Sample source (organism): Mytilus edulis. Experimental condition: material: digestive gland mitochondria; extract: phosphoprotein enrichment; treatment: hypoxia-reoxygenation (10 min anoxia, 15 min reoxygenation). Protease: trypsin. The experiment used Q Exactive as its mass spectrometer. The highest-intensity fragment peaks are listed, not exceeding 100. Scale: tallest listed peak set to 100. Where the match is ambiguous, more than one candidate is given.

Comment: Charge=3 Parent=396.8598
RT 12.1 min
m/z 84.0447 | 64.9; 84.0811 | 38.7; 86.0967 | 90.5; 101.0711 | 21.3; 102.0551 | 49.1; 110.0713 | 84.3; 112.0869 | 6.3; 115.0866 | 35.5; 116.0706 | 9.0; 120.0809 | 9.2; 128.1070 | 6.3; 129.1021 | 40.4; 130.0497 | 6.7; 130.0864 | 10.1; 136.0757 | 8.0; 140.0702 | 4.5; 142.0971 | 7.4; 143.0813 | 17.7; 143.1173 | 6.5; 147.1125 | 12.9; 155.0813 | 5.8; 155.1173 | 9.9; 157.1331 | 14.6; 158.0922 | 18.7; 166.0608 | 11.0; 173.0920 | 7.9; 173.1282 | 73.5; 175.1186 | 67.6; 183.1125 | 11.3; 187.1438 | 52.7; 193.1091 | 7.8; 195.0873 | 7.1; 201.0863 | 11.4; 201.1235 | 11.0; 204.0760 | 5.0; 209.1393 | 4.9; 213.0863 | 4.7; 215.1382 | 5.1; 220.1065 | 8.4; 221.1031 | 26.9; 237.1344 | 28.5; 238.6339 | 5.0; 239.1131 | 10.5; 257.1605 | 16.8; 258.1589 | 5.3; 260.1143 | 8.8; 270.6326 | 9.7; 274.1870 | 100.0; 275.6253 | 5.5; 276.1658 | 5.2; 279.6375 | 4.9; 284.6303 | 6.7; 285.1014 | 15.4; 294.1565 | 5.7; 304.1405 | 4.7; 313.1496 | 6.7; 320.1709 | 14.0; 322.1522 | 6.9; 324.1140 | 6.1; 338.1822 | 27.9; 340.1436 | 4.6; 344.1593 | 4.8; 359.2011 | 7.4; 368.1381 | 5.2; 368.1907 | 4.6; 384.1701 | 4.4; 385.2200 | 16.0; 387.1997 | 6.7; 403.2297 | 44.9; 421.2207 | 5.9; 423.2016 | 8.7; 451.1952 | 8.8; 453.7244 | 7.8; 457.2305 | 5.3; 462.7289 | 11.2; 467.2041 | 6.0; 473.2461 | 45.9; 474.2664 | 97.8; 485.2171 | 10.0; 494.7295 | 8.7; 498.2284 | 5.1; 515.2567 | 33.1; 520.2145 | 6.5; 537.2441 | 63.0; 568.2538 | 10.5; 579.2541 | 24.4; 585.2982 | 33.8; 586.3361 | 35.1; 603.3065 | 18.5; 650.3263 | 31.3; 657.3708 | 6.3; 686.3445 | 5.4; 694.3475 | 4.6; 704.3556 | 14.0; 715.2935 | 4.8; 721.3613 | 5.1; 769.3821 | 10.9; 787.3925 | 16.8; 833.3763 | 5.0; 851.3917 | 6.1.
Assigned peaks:
y1 +R: 175.1186
y2 +V: 274.1870
y3 +E: 403.2297
y4 +A: 474.2664
y5 +E: 603.3065
y6 +T: 704.3556
y7 +M[Oxidation]: 851.3917
y8++ +H: 494.7295
b2 +TV: 201.1235
b3 +H: 338.1822
b4 +M[Oxidation]: 485.2171
y1-NH3: 158.0922
y2-NH3: 257.1605
y3-H2O: 385.2200
y5-H2O: 585.2982
y6-H2O: 686.3445
y7-CH4SO: 787.3925
y7-H2O: 833.3763
y8-CH4SO++: 462.7289
b2-H2O: 183.1125
b3-H2O: 320.1709
b4-CH4SO: 421.2207
b4-H2O: 467.2041
b5-H2O: 568.2538
b5-H2O++: 284.6303
a2: 173.1282
int VHM[Oxidation]: 384.1701
E-H2O immonium: 84.0447
E immonium: 102.0551
H immonium: 110.0713
R-NH3 immonium: 112.0869
Hits:
#1 TVHM[Oxidation]TEAEVR: 0.99
PTMs: oxidation on M4
Chemical formula: C48H81N15O18S
Calculated mass: 1187.5605 Da
Explained intensity: 47%
Backbone bonds with an ion: 8 of 9
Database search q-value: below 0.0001
Protein's organism: Mytilus edulis
Neutral mass: 1187.558 Da
Stretches of unproven order: T1-V2